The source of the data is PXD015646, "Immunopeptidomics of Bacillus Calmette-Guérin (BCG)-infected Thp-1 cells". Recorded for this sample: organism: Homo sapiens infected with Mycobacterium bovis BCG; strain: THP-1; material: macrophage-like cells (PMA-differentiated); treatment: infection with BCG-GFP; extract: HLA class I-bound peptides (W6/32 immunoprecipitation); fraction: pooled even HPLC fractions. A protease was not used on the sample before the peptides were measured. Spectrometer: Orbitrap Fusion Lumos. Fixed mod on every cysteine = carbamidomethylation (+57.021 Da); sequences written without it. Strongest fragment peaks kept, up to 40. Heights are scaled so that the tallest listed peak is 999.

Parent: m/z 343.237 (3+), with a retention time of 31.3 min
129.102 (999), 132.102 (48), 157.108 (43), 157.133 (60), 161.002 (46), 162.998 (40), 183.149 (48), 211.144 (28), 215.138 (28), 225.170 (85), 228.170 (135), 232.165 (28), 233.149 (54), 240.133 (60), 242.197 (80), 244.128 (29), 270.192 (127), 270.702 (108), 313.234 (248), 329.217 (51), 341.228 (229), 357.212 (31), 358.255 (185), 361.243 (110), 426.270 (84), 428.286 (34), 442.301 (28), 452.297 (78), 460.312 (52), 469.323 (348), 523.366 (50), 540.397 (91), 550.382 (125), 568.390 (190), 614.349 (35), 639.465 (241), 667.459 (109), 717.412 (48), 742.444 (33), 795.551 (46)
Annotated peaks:
- y1 +L, 132.102
- y2 +T, 233.149
- y3 +K, 361.243
- y4 +V, 460.312
- b2 +RL, 270.192
- b3 +A, 341.228
- b4 +K, 469.323
- b5 +V, 568.390
- b6 +V, 667.459
- b7 +K, 795.551
- y2-H2O, 215.138
- y4-H2O, 442.301
- b4-NH3, 452.297
- b5-H2O, 550.382
- a2, 242.197
- a3, 313.234
- a5, 540.397
- a6, 639.465
- int KV, 228.170
- int VKT, 329.217
- int VVKT, 428.286
Likeliest peptide: RLAKVVKTL (prob. 0.99)
Molecular formula: C47H90N14O11
Calculated monoisotopic mass: 1026.6913 Da
Matched intensity: 55%
Cleavages seen: 7 of 8
Observed mass: 1026.689 Da
Stretches of unproven order: R1-L2